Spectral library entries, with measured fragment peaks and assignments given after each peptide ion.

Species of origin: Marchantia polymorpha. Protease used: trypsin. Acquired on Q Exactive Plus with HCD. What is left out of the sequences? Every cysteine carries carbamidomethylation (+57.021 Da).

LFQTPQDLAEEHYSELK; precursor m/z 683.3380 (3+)
101.071 38 Imm-Q
110.071 4 Imm-H
115.086 5
120.081 92 Imm-F
129.102 12 y1-18
130.086 6 y1-17
136.075 10 Imm-Y
140.071 7
143.117 6
147.113 17 y1
165.102 7
171.112 8
184.108 6
185.092 14
198.123 5 int. PQ-28
202.118 9 int. QT-28
207.112 6
212.102 13 int. QT-18
213.086 8
226.118 22 int. PQ
230.113 17 int. QT
233.164 97 a2
235.108 9
260.196 27 y2
261.159 30 b2
276.134 21 int. FQ
277.117 5
341.145 29 int. PQD
377.181 6 int. FQT
389.216 14 b3
442.193 5 int. TPQD
454.229 11 int. PQDL
476.271 12 y4
520.251 14
553.226 6
584.941 7
590.615 10
609.801 4 y10^2
622.333 6
639.335 10 y5
650.275 6
667.313 8 y11^2
693.370 8
722.833 11 y12-17^2
731.342 9 y12^2
762.351 7
770.867 6 y13-18^2
776.392 12 y6
779.871 100 y13^2
821.390 7
830.394 36 b7
856.429 12
876.910 10
885.423 13 y15-18^2
885.914 20
905.435 10 y7
985.468 5
1034.478 19 y8
1105.514 25 y9
1132.530 5
1218.601 12 y10
1299.538 5
1333.627 19 y11
1558.742 11 y13
Estimated confidence: confident

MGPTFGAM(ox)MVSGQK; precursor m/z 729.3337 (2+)
101.071 10 Imm-Q
104.053 15 Imm-M
120.081 45 Imm-F
127.086 10 int. GP-28
129.102 25 y1-18
130.086 9 y1-17
136.075 15
147.112 22 y1
155.081 10 int. GP
171.113 26 int. PT-28
175.118 13
181.096 14 int. PT-18
189.068 8 b2
199.107 21 int. PT
207.112 21
216.133 6
221.127 7 int. TF-28
228.133 9
235.107 6
238.117 24 int. GPT-18
249.121 6 int. TF
256.129 20 int. GPT
286.120 13 b3
328.164 7
332.191 16 y3
346.179 15
369.158 20 b4-18
375.201 9
385.185 10
387.165 8 b4
403.197 7 int. GPTF
419.223 46 y4
458.238 6
471.204 10
488.229 6
504.249 10 y10-64^2
516.226 15 b5-18
518.290 10 y5
536.248 14 y10^2
577.768 6 y11-18^2
591.283 7
603.299 12 y12-64^2
611.833 7
626.291 12 y12-18^2
631.811 7 y13-64^2
635.299 49 y12^2
649.328 12 y6
663.811 21 y13^2
711.340 6
720.320 9 parent-18^2
732.366 8 y7-64
796.362 18 y7
803.404 6 y8-64
860.424 50 y9-64
867.401 20 y8
924.424 100 y9
925.415 15
1007.497 29 y10-64
1071.491 54 y10
1072.479 13
1108.537 7 y11-64
1172.536 21 y11
1182.498 9
1222.644 13
Estimated confidence: probable
Other candidates: MGPTFGAMM(ox)VSGQK - unlikely